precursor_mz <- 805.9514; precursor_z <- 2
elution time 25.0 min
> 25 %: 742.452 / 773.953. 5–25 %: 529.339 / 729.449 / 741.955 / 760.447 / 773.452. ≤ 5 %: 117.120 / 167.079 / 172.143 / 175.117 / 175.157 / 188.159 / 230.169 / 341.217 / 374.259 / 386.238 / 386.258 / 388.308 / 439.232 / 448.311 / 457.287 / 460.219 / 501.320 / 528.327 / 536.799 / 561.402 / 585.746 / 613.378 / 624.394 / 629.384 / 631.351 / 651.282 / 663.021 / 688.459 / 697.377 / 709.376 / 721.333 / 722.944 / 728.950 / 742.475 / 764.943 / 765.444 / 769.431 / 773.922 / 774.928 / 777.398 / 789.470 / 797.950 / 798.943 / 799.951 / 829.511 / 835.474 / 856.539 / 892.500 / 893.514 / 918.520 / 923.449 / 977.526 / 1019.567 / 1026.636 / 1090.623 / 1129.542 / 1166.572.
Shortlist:
#1 [TMT6plex]-GVAATM[Oxidation]M[Oxidation]GALAK[TMT6plex] [90%]
Precursor mass error: -3.4 ppm
Explained intensity: 40%
Backbone bonds with an ion: 4 of 11
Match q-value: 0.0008
Protein match: Aspartokinase (HaLaN_30817, A0A6A0AHF8)
Neutral mass: 1609.888 Da
Interpreted peaks: 230.169 (tag ion) | 386.258 (b2) | 528.327 (b4) | 629.384 (b5) | 688.459 (y5) | 773.953 (precursor-64^2) | 918.520 (y7-64) | 923.449 (b7) | 1019.567 (y8-64)

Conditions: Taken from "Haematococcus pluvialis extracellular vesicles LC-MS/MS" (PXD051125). Experimental condition: organism: Haematococcus pluvialis; material: extracellular vesicles from culture medium; treatment: high light (350 µmol/m2/s) and sodium acetate (45 mM) stress; extract: exosome protein extraction kit, tryptic peptides; method: TMT labelling, HPLC fractionation, LC-MS/MS. The protease used was trypsin.